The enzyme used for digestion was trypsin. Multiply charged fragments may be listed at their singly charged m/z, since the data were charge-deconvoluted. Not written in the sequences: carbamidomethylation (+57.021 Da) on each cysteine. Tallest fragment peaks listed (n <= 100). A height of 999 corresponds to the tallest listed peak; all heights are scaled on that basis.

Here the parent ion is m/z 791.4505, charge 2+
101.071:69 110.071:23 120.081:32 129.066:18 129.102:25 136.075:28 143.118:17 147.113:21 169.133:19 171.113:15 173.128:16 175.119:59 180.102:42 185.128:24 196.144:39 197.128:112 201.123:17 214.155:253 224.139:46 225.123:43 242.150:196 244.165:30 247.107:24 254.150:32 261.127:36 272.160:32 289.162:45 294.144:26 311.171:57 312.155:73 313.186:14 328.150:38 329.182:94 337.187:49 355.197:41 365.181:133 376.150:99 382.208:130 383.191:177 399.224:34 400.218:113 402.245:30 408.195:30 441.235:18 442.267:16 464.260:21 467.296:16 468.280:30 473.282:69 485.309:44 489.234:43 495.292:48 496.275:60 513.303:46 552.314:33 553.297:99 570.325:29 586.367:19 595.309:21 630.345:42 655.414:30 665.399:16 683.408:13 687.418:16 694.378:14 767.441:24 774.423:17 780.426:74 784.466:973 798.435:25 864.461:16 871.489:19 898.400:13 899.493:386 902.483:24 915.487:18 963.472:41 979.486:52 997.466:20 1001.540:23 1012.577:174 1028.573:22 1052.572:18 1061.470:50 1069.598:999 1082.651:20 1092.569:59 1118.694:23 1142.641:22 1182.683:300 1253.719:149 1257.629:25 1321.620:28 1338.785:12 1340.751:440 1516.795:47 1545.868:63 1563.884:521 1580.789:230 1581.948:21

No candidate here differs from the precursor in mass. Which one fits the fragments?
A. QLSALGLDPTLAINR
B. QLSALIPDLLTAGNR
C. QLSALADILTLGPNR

Choice A (QLSALGLDPTLAINR). In terms of matched b and y ions, the counts are 20 for A, 10 for B and 11 for C.

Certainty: 99%
Fragment annotation: 175.12: y1; 289.16: y2; 402.25: y3; 473.28: y4; 586.37: y5; 687.42: y6; 784.47: y7; 899.49: y8; 1012.58: y9; 1069.60: y10; 1182.68: y11; 1253.72: y12; 1340.75: y13; 242.15: b2; 329.18: b3; 400.22: b4; 513.30: b5; 570.33: b6; 683.41: b7; 798.44: b8; 767.44: y7-NH3; 1052.57: y10-NH3; 224.14: b2-H2O; 225.12: b2-NH3; 311.17: b3-H2O; 312.16: b3-NH3; 382.21: b4-H2O; 383.19: b4-NH3; 495.29: b5-H2O; 496.28: b5-NH3; 552.31: b6-H2O; 553.30: b6-NH3; 665.40: b7-H2O; 780.43: b8-H2O; 101.07: a1; 214.16: a2; 485.31: a5; 655.41: a7; 143.12: internal LG-CO; 171.11: internal LG; 173.13: internal LS-CO; 185.13: internal AL; 201.12: internal LS; 254.15: internal LSA-H2O; 272.16: internal LSA; 399.22: internal LGLD